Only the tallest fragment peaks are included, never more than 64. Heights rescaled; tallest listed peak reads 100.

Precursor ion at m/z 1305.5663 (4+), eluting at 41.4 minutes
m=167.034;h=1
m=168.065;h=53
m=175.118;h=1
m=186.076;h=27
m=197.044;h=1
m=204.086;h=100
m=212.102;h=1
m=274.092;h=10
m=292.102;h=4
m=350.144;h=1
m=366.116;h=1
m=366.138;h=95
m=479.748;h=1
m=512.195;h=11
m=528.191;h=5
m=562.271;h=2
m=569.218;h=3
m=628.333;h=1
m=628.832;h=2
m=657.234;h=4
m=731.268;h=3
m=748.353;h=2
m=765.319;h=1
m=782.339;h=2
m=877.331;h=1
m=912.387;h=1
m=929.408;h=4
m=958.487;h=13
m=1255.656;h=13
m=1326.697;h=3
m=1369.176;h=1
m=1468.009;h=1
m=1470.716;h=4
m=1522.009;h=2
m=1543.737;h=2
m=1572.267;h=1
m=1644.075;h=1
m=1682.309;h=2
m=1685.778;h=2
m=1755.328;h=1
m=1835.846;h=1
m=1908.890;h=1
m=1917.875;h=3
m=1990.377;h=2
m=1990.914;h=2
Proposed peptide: NPNNDQVFPNGTLAPSIPIWGGSWR, glycosylated (about 2482 Da of glycan, composition uncertain) (fairly confident, 90%)
Measured neutral mass: 5218.236 Da
Fragment ions:
m=167.034;h=1 = none
m=168.065;h=53 = oxonium HexNAc-2H2O
m=175.118;h=1 = y1+
m=186.076;h=27 = oxonium HexNAc-H2O
m=197.044;h=1 = none
m=204.086;h=100 = oxonium HexNAc
m=212.102;h=1 = b2+
m=274.092;h=10 = oxonium NeuAc-H2O
m=292.102;h=4 = oxonium NeuAc
m=350.144;h=1 = none
m=366.116;h=1 = none
m=366.138;h=95 = oxonium HexHexNAc
m=479.748;h=1 = y8++
m=512.195;h=11 = none
m=528.191;h=5 = oxonium Hex2HexNAc
m=562.271;h=2 = y5+
m=569.218;h=3 = none
m=628.333;h=1 = y11++
m=628.832;h=2 = y11++ isotope
m=657.234;h=4 = oxonium HexHexNAcNeuAc
m=731.268;h=3 = none
m=748.353;h=2 = y6+
m=765.319;h=1 = b7-NH3+
m=782.339;h=2 = b7+
m=877.331;h=1 = none
m=912.387;h=1 = b8-NH3+
m=929.408;h=4 = b8+
m=958.487;h=13 = y8+
m=1255.656;h=13 = y11+
m=1326.697;h=3 = y12+
m=1369.176;h=1 = Y0++
m=1468.009;h=1 = none
m=1470.716;h=4 = Y1++
m=1522.009;h=2 = none
m=1543.737;h=2 = none
m=1572.267;h=1 = Y2++
m=1644.075;h=1 = none
m=1682.309;h=2 = none
m=1685.778;h=2 = none
m=1755.328;h=1 = none
m=1835.846;h=1 = none
m=1908.890;h=1 = none
m=1917.875;h=3 = none
m=1990.377;h=2 = none
m=1990.914;h=2 = none

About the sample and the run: The protein sample was treated with trypsin for digestion. Ion dissociation was performed by HCD.